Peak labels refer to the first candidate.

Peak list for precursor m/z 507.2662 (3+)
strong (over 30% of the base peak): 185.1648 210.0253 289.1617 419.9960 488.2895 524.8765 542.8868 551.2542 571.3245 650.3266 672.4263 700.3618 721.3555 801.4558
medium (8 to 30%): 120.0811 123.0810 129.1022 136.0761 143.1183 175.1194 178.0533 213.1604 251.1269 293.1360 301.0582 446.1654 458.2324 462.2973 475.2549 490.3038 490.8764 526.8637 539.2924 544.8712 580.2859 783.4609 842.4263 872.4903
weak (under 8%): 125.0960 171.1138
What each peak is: y1 (175.12), y2 (289.16), y4 (551.25), y5 (650.33), y6 (721.36), b6 (458.23), b7 (571.32), b8 (700.36), F immonium (120.08)
Sequences that fit:
1. GGKSAGLEVAVFDNR, probability 0.99
Chemical formula: C65H106N20O22
Calculated monoisotopic mass: 1518.7791 Da
Explained intensity: 30%
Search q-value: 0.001
Source protein: AB hydrolase-1 domain-containing protein (CHLRE_11g481250v5, A0A2K3D8Q3)
Location: 107-121
Precursor neutral mass: 1518.777 Da

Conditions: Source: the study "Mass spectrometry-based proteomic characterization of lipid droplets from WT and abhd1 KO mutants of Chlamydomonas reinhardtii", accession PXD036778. This sample is of Chlamydomonas reinhardtii origin. Sample conditions: material: isolated lipid droplets; treatment: nitrogen starvation; genotype: abhd1-2 knockout. Enzyme: trypsin. The mass spectrometer used for acquisition was Q Exactive HF.